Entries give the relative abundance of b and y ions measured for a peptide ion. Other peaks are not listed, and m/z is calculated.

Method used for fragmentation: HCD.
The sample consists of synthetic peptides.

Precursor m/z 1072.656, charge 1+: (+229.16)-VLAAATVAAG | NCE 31
329.239=450 "b1"
442.323=559 "b2"
513.360=799 "b3"
584.397=929 "b4"
655.434=919 "b5"
756.482=999 "b6"
855.550=370 "b7"
926.587=599 "b8"
997.624=230 "b9"

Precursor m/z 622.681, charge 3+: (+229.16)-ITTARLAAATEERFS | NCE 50
106.050=130 "y1"
253.118=271 "y2"
343.254=999 "b1"
386.748=228 "b5^2+"
409.219=445 "y3"
444.302=640 "b2"
478.808=163 "b7^2+"
514.327=261 "b8^2+"
538.262=489 "y4"
545.350=923 "b3"
549.845=250 "b9^2+"
600.369=65 "b10^2+"
616.387=521 "b4"
664.890=76 "b11^2+"
667.305=87 "y5"
768.352=119 "y6"
839.389=141 "y7"
910.427=174 "y8"
981.464=228 "y9"
1094.548=87 "y10"

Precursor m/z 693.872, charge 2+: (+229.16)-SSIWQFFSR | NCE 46
175.119=509 "y1"
262.151=130 "y2"
317.202=280 "b1"
404.234=759 "b2"
409.219=90 "y3"
517.318=999 "b3"
556.288=100 "y4"
684.346=60 "y5"
703.398=370 "b4"
831.456=250 "b5"
870.426=80 "y6"
978.525=20 "b6"
983.510=20 "y7"
1070.542=30 "y8"

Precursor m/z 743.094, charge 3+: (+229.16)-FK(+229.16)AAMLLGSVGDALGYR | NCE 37
175.119=230 "y1"
338.182=30 "y2"
367.752=120 "b2^2+"
377.239=90 "b1"
395.204=60 "y3"
403.270=270 "b3^2+"
438.789=849 "b4^2+"
504.309=999 "b5^2+"
508.288=60 "y4"
560.851=649 "b6^2+"
579.325=719 "y5"
617.393=230 "b7^2+"
645.904=230 "b8^2+"
689.420=180 "b9^2+"
694.352=50 "y6"
734.497=40 "b2"
738.954=20 "b10^2+"
751.373=200 "y7"
767.465=30 "b11^2+"
805.534=50 "b3"
824.978=170 "b12^2+"
860.497=30 "b13^2+"
876.571=130 "b4"
926.022=30 "y16^2+"
937.474=90 "y9"
994.495=440 "y10"
1007.611=120 "b5"
1027.081=20 "b16^2+"
1107.579=230 "y11"
1120.695=50 "b6"
1220.663=90 "y12"
1233.779=20 "b7"
1351.704=50 "y13"
1422.741=50 "y14"
1493.778=50 "y15"

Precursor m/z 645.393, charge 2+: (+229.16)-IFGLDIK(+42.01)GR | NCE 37
175.119=250 "y1"
232.140=60 "y2"
343.254=639 "b1"
402.246=50 "y3"
490.323=170 "b2"
515.330=999 "y4"
529.826=30 "b7^2+"
547.344=220 "b3"
630.357=110 "y5"
660.428=100 "b4"
743.441=50 "y6"
775.455=959 "b5"
800.462=290 "y7"
888.539=230 "b6"
947.531=709 "y8"
1058.645=80 "b7"

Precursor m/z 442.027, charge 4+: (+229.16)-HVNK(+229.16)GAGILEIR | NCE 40
175.119=410 "y1"
184.118=140 "b1^2+"
233.652=40 "b2^2+"
288.203=639 "y2"
290.674=380 "b3^2+"
313.204=210 "b4^3+"
332.211=380 "b5^3+"
355.891=50 "b6^3+"
367.229=999 "b1"
374.898=30 "b7^3+"
417.246=260 "y3"
466.298=220 "b2"
469.303=70 "b4^2+"
497.814=160 "b5^2+"
530.330=460 "y4"
533.332=230 "b6^2+"
561.843=420 "b7^2+"
580.340=50 "b3"
593.379=40 "y9^2+"
618.385=30 "b8^2+"
643.414=50 "y5"
650.401=30 "y10^2+"
700.435=190 "y6"
771.472=50 "y7"
828.494=70 "y8"

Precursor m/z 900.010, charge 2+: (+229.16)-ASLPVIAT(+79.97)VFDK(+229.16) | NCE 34
301.207=240 "b1"
376.276=849 "y1"
388.239=519 "b2"
491.303=150 "y2"
501.323=999 "b3"
598.376=70 "b4"
638.371=260 "y3"
697.445=290 "b5"
737.440=240 "y4"
810.529=260 "b6"
881.566=150 "b7"
1298.696=60 "y9"
1423.744=30 "b11"

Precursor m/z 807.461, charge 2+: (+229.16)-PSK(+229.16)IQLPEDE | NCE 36
148.060=20 "y1"
263.087=20 "y2"
392.130=20 "y3"
414.255=30 "b2"
489.183=240 "y4"
506.831=999 "b5^2+"
563.373=519 "b6^2+"
602.267=30 "y5"
611.900=20 "b7^2+"
676.421=100 "b8^2+"
733.935=220 "b9^2+"
771.513=50 "b3"
884.597=40 "b4"
1012.656=110 "b5"
1125.740=60 "b6"